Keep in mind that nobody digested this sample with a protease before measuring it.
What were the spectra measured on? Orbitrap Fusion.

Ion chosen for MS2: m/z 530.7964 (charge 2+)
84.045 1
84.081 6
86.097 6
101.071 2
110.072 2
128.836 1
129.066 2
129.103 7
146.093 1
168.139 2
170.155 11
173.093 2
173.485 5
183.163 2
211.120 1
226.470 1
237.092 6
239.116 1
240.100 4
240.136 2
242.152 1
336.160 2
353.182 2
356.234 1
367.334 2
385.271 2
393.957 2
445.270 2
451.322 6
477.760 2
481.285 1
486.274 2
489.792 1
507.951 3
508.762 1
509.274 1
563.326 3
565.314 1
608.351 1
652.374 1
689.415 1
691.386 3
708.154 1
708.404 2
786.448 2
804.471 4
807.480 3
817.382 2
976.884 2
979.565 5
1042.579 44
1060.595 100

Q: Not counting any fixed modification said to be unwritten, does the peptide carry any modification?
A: The answer is yes: oxidation on M8.

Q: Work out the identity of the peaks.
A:
y2 237.092
y3 336.160
y5 563.326
y6 691.386
y7 804.471
b8^2+ 486.274
y2-CH4SO 173.093
b2-H2O 239.116
b2-NH3 240.100
b3-NH3 353.182
b5-H2O 608.351
b6-NH3 708.404
b7-NH3 807.480
b8-NH3^2+ 477.760
a1 101.071
precursor 1060.595
immonium Q-NH3 84.045
immonium K-NH3 84.081
immonium L/I 86.097

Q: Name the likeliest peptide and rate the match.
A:
* QQIQKVVM(ox)A (prob. 99%)

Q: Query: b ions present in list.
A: b8.

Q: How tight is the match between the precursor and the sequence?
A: Error in ppm: +3.4 (calculated m/z 530.7946).